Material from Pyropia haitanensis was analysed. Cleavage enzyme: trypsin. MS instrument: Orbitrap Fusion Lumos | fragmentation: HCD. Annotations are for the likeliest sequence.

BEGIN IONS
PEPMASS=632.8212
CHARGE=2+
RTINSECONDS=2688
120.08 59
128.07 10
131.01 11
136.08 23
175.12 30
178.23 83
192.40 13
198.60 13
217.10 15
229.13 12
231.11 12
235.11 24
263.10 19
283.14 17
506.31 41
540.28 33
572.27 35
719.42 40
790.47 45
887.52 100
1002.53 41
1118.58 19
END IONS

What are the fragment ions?
120.08	imm. F
175.12	y1
235.11	a2
263.10	b2
283.14	PAN internal
506.31	y4
719.42	y6
790.47	y7
887.52	y8
1002.53	y9

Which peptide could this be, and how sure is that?
* FDDPANVAFLR	confident

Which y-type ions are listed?
y1, y4, y6, y7, y8 and y9.

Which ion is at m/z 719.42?
The annotation at m/z 719.42 is y6, which stands for the last 6 residues (NVAFLR), charge 1+.

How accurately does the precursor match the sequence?
Calculated m/z: 632.8197; error: +2.4 ppm.

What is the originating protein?
Uncharacterized protein (I4F81_001533, A0ACC3BLS6, Pyropia yezoensis), residues 281 to 291.